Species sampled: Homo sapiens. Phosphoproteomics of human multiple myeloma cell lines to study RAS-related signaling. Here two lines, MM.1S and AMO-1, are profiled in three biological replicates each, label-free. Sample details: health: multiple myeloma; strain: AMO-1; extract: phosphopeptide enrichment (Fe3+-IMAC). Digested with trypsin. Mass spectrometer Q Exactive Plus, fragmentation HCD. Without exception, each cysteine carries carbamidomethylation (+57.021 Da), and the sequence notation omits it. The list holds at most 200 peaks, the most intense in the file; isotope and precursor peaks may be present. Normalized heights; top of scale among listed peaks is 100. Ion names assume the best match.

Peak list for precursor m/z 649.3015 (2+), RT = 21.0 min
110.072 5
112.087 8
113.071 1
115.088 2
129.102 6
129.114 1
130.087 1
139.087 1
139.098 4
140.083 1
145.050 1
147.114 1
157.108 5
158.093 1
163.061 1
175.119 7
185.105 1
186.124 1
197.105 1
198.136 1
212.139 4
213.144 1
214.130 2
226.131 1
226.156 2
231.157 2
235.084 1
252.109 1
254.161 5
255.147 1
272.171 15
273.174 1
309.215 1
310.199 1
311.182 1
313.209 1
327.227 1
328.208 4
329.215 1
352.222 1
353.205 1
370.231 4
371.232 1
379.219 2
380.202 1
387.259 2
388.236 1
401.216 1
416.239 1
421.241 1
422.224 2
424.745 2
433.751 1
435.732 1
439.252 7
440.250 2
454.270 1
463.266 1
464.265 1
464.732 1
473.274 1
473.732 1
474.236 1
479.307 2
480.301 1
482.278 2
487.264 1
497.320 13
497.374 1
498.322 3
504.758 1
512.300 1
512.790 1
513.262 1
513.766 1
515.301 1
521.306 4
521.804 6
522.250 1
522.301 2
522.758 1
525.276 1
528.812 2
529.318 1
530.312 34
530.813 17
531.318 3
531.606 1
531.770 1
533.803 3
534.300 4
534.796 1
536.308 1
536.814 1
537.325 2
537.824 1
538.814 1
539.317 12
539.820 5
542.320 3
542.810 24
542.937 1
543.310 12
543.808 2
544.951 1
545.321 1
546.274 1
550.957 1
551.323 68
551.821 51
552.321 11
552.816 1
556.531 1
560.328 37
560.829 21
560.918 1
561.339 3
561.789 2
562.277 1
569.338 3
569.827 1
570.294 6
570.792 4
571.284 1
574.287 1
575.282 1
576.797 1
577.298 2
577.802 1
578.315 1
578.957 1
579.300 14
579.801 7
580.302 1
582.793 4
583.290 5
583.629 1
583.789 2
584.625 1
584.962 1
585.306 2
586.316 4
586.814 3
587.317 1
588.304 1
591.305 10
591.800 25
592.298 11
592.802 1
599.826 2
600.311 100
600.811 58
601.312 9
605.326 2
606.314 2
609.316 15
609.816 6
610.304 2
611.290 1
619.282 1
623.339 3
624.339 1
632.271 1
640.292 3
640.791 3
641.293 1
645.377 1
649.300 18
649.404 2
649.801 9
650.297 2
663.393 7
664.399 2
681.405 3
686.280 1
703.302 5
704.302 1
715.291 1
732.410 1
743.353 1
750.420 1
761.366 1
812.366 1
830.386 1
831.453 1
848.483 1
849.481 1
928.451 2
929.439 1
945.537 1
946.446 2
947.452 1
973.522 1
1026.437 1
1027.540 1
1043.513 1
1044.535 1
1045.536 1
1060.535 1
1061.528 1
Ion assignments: Imm-R-NH3 = 112.087, a1 = 129.114, y1-H2O = 157.108, y1-NH3 = 158.093, y1 = 175.119, b2-NH3 = 197.105, b2 = 214.130, y2-H2O = 254.161, y2-NH3 = 255.147, y2 = 272.171, y2 iso1 = 273.174, b3-H2O = 352.222, b3-NH3 = 353.205, b3 = 370.231, b3 iso1 = 371.232, b4-H3PO4 = 439.252, b8-H3PO4²⁺ = 464.732, y4-H2O = 479.307, y4 = 497.320, y4 iso1 = 498.322, b9-H3PO4²⁺ = 513.262, b9-H3PO4²⁺ iso1 = 513.766, b5-H3PO4 = 536.308, prec-H3PO4²⁺ = 600.311, prec-H3PO4²⁺ iso1 = 600.811, prec-H3PO4²⁺ iso2 = 601.312, prec-H2O²⁺ = 640.292, prec-NH3²⁺ = 640.791, prec-NH3²⁺ iso1 = 641.293, prec²⁺ = 649.300, prec²⁺ iso1 = 649.801, prec²⁺ iso2 = 650.297, y6-H3PO4 = 663.393, y6-H3PO4 iso1 = 664.399, b6-H3PO4 = 703.302, b6-H3PO4 iso1 = 704.302, y6-H2O = 743.353, y6 = 761.366, y7-H3PO4 = 830.386, b8-H3PO4 = 928.451, b8 = 1026.437, y9-H3PO4 = 1043.513
Peptide candidates:
1. RGRS(ph)PS(ph)PKPR (prob. 0.99)
Mods: phosphorylation on S4 and phosphorylation on S6
Elemental formula: C47H86N20O19P2
Bond coverage: 6 of 9